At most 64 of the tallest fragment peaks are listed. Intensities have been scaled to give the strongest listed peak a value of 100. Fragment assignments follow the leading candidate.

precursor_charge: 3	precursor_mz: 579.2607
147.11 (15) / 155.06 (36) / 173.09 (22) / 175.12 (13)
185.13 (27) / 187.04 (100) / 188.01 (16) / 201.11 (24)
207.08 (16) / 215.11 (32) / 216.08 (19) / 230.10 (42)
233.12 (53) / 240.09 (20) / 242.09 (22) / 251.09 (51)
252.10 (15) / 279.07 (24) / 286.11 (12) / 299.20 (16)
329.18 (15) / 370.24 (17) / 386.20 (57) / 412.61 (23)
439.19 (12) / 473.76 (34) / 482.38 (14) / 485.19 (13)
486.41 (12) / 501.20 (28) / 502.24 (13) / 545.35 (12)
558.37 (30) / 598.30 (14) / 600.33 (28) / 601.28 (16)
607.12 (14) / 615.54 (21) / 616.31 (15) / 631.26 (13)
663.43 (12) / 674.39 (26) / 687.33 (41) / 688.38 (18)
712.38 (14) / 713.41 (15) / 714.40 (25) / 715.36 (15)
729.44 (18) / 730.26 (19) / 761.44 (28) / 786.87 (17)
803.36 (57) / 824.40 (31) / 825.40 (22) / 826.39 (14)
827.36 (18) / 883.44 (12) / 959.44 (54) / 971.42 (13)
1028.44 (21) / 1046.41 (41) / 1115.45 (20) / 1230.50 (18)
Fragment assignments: 155.06 y1, 242.09 y2, 299.20 y3, 386.20 y4, 501.20 y5, 600.33 y6, 687.33 y7, 824.40 y8, 412.61 y8++, 971.42 y9, 1028.44 y10, 1115.45 y11, 558.37 y11++, 1230.50 y12, 729.44 y15++, 786.87 y16++, 279.07 b2, 663.43 y13-H2O++, 251.09 a2, 688.38 y7 M+1
Plausible peptides:
  YDGGLDSGFHSVDSGSK(+8.01) (prob. 99%)
Formula: C67[13C]6H106N18[15N]2O29 | Error: +1.5 ppm | Bonds covered: 14 of 16 | Residues whose order the peaks leave open: G3-L5

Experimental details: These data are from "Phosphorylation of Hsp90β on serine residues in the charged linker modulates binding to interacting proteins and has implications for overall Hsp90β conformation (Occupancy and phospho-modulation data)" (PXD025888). Material from Homo sapiens was analysed. Instrument = Orbitrap Fusion. Fragment masses are of low resolution, good to about 0.5 m/z.